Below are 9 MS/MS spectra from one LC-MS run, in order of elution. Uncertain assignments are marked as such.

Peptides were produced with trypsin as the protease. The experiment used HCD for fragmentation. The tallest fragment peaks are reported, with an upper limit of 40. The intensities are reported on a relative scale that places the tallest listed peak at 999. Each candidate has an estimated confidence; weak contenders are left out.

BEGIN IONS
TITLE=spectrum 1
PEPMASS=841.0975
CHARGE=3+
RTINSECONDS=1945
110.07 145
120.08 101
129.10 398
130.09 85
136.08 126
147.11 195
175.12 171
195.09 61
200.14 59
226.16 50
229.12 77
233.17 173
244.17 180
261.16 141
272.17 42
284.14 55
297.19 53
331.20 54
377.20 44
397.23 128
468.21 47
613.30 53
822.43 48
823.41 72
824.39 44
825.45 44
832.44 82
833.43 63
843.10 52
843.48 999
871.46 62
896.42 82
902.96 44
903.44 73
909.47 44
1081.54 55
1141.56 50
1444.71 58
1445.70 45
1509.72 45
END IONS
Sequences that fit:
* FIVEVEPAKPSQN[Deamidated]GKPSM[Oxidation]GAVYR (60%)
* none of these (40%)
Fragment ions: 120.08: imm. F, 136.08: imm. Y, 175.12: y1, 233.17: a2, 261.16: b2, 297.19: int. PAK, 896.42: y8, 902.96: y17^2, 1081.54: y10, 1444.71: y14-CH4SO

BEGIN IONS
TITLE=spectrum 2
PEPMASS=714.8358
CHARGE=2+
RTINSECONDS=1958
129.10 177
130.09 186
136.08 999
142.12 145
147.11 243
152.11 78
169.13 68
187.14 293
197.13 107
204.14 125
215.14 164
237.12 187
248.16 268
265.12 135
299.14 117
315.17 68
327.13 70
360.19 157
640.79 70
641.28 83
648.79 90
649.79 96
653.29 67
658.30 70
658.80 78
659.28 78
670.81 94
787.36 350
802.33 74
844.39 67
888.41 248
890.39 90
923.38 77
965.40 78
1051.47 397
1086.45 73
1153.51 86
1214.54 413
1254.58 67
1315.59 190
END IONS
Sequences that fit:
* LTYYTPEYQTK + a sodium ion in place of a proton (+21.982 Da) (site open) (90%)
Fragment ions: 129.10: y1-H2O, 130.09: y1-NH3, 136.08: imm. Y, 147.11: y1, 187.14: a2, 197.13: b2-H2O, 215.14: b2, 237.12: int. TY-CO, 248.16: y2, 265.12: int. TY, 299.14: int. YY-CO, 327.13: int. YY, 360.19: b3-H2O, 658.30: y10^2, 787.36: y6, 888.41: y7, 890.39: b7, 1051.47: y8, 1214.54: y9, 1315.59: y10

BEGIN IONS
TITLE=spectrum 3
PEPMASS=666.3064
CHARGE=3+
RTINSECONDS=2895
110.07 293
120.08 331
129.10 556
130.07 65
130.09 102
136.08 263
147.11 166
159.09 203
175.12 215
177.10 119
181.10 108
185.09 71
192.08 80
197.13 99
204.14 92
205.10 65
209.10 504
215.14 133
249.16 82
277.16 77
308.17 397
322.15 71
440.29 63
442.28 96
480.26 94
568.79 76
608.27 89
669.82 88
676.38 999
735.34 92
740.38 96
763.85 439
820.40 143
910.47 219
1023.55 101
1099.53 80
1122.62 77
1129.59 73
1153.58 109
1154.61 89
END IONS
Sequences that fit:
* ADGNLGMSDEEVRDFVSR (40%)
* none of these (60%)
Fragment ions: 120.08: imm. F, 175.12: y1, 568.79: y9^2, 669.82: y11^2, 735.34: y12^2, 763.85: y13^2, 820.40: y14^2

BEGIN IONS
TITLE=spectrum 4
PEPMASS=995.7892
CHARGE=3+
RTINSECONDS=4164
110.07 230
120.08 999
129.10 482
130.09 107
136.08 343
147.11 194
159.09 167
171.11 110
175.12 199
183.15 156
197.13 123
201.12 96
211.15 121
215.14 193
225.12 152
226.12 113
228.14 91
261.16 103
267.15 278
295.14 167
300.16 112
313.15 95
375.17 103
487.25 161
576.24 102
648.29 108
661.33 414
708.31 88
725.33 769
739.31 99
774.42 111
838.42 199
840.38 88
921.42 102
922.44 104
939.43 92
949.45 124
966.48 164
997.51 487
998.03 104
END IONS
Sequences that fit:
* FFSSQSDEFTISLDEYVENMKPDQK with an M+1 precursor (60%)
* none of these (40%)
Fragment ions: 120.08: imm. F, 129.10: y1-H2O, 130.09: y1-NH3, 136.08: imm. Y, 147.11: y1, 267.15: a2, 295.14: b2, 487.25: y4

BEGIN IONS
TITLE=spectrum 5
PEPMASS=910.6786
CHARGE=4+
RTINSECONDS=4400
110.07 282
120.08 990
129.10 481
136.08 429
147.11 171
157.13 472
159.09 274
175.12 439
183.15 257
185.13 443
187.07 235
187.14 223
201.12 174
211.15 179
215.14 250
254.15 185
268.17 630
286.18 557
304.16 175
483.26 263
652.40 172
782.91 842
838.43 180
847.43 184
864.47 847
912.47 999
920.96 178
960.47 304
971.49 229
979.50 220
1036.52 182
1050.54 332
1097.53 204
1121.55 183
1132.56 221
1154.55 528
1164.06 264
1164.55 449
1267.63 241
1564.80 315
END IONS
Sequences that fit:
* ATGATVVSTFADMEGEETFEPSLLGHAEEVVEER with an M+2 precursor (90%)
Theoretical neutral mass: 3636.6778 Da
Fragment ions: 110.07: imm. H, 120.08: imm. F, 175.12: y1, 268.17: int. VVS-H2O, 286.18: int. VVS, 304.16: y2, 483.26: b6-H2O, 782.91: y14^2, 838.43: y15-H2O^2, 847.43: y15^2, 920.96: y16^2, 960.47: y8, 971.49: y17^2, 1097.53: y9, 1121.55: b12, 1154.55: y10, 1267.63: y11, 1564.80: y14

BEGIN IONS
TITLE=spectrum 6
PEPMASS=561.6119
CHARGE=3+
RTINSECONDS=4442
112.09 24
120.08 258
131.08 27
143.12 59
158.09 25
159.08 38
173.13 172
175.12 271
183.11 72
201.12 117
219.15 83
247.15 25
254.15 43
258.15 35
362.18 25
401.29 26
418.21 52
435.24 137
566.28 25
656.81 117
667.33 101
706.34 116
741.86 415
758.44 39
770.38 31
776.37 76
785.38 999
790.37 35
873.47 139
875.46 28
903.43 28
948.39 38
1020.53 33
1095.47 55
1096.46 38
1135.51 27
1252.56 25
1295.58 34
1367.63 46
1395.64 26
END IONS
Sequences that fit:
* ISAVSIFFETMPYR and a sodium ion in place of a proton (+21.982 Da), position not fixed by the fragments (90%)
Fragment ions: 112.09: imm. R-NH3, 120.08: imm. F, 131.08: int. SA-CO, 158.09: y1-NH3, 159.08: int. SA, 173.13: a2, 175.12: y1, 183.11: b2-H2O, 201.12: b2, 254.15: b3-H2O, 258.15: int. SAV, 418.21: y3-NH3, 435.24: y3, 566.28: y4, 656.81: y10^2, 667.33: y5, 706.34: y11^2, 741.86: y12^2, 776.37: y13-H2O^2, 785.38: y13^2, 948.39: y7-NH3, 1295.58: y10-NH3

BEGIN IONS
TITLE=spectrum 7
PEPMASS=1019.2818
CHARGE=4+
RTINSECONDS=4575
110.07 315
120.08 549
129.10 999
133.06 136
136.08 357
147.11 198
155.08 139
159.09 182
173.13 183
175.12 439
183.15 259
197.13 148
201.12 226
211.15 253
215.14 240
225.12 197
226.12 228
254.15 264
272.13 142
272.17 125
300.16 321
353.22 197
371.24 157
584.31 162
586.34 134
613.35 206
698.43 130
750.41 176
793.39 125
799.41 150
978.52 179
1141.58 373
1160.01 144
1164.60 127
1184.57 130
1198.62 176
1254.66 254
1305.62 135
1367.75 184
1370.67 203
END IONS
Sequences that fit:
* N[Deamidated]SKPGVPLISPPPHHDIYSIEDLAQLIYDLHQVNPR (80%)
* none of these (20%)
Fragment ions: 110.07: imm. H, 136.08: imm. Y, 175.12: y1, 254.15: int. PGV, 272.17: y2, 300.16: int. DLA, 584.31: b6, 613.35: y5, 750.41: y6, 978.52: y8, 1141.58: y9, 1254.66: y10, 1367.75: y11

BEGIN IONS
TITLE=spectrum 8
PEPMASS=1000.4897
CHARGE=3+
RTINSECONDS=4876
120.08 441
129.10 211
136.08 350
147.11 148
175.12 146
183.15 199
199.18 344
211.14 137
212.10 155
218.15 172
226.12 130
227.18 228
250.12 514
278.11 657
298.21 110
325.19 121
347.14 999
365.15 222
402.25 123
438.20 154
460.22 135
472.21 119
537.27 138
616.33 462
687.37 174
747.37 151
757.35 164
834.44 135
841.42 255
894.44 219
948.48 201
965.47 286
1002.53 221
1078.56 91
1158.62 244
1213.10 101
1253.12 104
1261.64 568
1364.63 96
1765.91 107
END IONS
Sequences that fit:
* NYSLPPNEVGYPGGIFNPLNFAPTAEAK plus a sodium ion in place of a proton (+21.982 Da), site not determined (40%)
* none of these (60%)
Fragment ions: 120.08: imm. F, 129.10: y1-H2O, 136.08: imm. Y, 147.11: y1, 183.15: int. LP-CO, 211.14: int. LP, 212.10: int. PN, 218.15: y2, 250.12: a2, 278.11: b2, 325.19: int. NPL, 347.14: b3-H2O, 365.15: b3, 460.22: b4-H2O, 616.33: y6, 687.37: y7, 834.44: y8, 948.48: y9, 1158.62: y11, 1213.10: y23^2, 1253.12: y24-NH3^2

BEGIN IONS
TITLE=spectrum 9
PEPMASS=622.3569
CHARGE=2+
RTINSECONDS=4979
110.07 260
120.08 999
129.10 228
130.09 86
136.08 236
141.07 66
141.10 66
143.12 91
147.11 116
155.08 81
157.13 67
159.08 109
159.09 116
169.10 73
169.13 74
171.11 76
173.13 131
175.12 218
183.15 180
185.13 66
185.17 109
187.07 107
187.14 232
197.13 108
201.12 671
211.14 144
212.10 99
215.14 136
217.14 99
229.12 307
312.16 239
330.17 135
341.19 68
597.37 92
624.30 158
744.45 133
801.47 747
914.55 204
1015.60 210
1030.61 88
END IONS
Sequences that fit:
* DITLGFVD[Dehydrated]LLR (85%)
* none of these (15%)
Theoretical neutral mass: 1242.6972 Da
Fragment ions: 120.08: imm. F, 143.12: int. LG-CO, 171.11: int. LG, 175.12: y1, 187.14: int. IT-CO, 197.13: int. IT-H2O, 201.12: a2, 215.14: int. IT, 229.12: b2, 312.16: b3-H2O, 330.17: b3, 597.37: y5, 744.45: y6, 801.47: y7, 914.55: y8, 1015.60: y9